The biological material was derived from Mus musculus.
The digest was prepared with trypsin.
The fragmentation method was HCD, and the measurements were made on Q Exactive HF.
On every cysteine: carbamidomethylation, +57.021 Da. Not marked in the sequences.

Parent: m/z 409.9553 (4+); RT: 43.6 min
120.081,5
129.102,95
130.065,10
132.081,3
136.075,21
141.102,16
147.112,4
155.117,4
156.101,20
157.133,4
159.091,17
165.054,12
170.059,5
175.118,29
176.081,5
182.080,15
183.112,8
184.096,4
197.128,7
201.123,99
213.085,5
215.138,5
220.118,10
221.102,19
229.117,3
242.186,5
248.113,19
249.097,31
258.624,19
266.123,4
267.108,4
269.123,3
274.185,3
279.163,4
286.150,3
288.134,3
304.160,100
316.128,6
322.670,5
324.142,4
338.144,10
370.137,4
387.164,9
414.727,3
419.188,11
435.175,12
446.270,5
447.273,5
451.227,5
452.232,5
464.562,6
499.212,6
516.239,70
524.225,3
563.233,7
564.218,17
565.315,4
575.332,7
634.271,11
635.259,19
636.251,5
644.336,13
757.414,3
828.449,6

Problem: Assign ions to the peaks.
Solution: {"159.091": "imm W", "175.118": "y1", "201.123": "a2", "213.085": "internal PD", "229.117": "b2", "242.186": "internal LK", "258.624": "y4 2+", "266.123": "internal QH", "286.150": "y2-H2O", "288.134": "internal WE-CO", "304.160": "y2", "316.128": "internal WE", "322.670": "y5 2+", "324.142": "internal HW", "387.164": "internal WEA", "414.727": "y7 2+", "419.188": "y3", "499.212": "y4-NH3", "516.239": "y4", "524.225": "internal HWEA", "644.336": "y5", "757.414": "y6", "828.449": "y7"}

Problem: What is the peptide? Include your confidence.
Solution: DIQHWEALKPDER
Confidence: 0.99

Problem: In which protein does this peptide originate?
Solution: Ribonucleoside-diphosphate reductase subunit M2 (Rrm2, P11157), residues 113 to 125.

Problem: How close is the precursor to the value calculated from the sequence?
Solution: The computed m/z is 409.9574; the error is therefore -5.1 ppm.

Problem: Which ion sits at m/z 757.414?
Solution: The m/z 757.414 peak is y6, meaning the last 6 residues (LKPDER), charge 1+.